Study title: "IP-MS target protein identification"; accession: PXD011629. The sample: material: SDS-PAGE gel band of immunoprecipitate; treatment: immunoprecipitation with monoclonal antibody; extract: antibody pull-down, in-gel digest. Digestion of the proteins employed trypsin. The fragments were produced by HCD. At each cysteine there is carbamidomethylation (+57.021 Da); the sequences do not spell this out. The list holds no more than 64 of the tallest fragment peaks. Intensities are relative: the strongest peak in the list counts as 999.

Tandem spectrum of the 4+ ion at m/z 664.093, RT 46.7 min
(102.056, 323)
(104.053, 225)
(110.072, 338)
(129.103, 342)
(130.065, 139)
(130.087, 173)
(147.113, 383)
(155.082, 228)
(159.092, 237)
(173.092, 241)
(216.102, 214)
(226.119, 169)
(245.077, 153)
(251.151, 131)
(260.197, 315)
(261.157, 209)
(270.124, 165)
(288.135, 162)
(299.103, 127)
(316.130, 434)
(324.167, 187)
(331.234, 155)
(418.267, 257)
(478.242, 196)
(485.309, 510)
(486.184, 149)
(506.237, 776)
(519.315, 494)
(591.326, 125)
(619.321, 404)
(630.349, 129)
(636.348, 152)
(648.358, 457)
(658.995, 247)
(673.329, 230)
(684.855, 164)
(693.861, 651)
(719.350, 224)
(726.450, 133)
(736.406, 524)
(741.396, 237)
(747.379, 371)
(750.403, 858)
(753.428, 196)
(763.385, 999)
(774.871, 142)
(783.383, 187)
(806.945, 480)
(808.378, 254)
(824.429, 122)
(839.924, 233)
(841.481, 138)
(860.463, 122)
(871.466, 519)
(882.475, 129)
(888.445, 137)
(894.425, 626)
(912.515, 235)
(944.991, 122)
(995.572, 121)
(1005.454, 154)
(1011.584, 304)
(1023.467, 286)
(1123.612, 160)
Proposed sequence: EASVHIQLEGRPSILEMDETSALK (0.90)
Elemental formula: C113H189N31O40S | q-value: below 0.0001 | From protein: Integrin alpha-4 (ITGA4, P13612) | Location: 912-935 | Taxon: Homo sapiens | Precursor neutral mass: 2652.343 Da
Fragment ions:
102.056: a1
104.053: Imm-M
110.072: Imm-H
129.103: y1-H2O
130.087: y1-NH3
147.113: y1
173.092: a2
245.077: int DE
251.151: int HI
260.197: y2
324.167: int SVH
331.234: y3
418.267: y4
506.237: b5-H2O
519.315: y5
619.321: b6-H2O
630.349: y6-H2O
648.358: y6
693.861: b13-H2O^2
747.379: b7-H2O
750.403: b14-H2O^2
763.385: y7
806.945: b15-H2O^2
860.463: b8-H2O
871.466: b16-H2O^2
888.445: y16^2
894.425: y8
944.991: y17^2
1005.454: y9-H2O
1023.467: y9
Likely interfering peptide: WEVADLQPQLK, charge 2, m/z 663.86; its peaks: b2 316.130, y4 485.309, y6 726.450, y7 841.481, y8 912.515, y9 1011.584